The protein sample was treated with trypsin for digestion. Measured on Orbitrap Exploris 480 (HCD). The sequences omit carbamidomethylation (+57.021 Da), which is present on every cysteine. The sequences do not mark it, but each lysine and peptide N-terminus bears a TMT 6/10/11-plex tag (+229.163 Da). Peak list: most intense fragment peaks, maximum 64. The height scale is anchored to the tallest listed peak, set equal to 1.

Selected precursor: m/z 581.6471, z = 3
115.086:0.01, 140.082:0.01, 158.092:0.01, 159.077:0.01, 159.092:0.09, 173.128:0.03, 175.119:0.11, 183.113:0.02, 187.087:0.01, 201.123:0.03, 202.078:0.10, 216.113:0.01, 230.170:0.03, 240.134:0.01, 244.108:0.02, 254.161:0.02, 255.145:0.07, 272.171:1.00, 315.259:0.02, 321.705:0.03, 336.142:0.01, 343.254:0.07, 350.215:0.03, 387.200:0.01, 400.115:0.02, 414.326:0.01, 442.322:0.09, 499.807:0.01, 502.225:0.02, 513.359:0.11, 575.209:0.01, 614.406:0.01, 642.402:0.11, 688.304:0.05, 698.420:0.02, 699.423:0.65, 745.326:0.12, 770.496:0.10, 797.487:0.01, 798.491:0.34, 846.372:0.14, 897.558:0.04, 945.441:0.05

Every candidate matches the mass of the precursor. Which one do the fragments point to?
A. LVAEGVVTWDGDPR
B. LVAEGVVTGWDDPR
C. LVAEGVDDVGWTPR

The peptide is LVAEGVVTGWDDPR (B). How many b and y ions match? 13 for A, 15 for B and 9 for C.

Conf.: 0.99
Labelled peaks: {"158.09": "y1-NH3", "159.08": "internal-TG", "159.09": "Imm-W", "173.13": "internal-VT-CO", "175.12": "y1", "183.11": "internal-VT-H2O", "201.12": "internal-VT", "216.11": "internal-GW-CO", "230.17": "whole tag", "244.11": "internal-GW", "254.16": "y2-H2O", "255.15": "y2-NH3", "272.17": "y2", "315.26": "a1", "336.14": "y5-NH3^2", "343.25": "b1", "387.20": "y3", "414.33": "a2", "442.32": "b2", "502.23": "y4", "513.36": "b3", "614.41": "a4", "642.40": "b4", "688.30": "y5", "699.42": "b5", "745.33": "y6", "770.50": "a6", "798.49": "b6", "846.37": "y7", "897.56": "b7", "945.44": "y8"}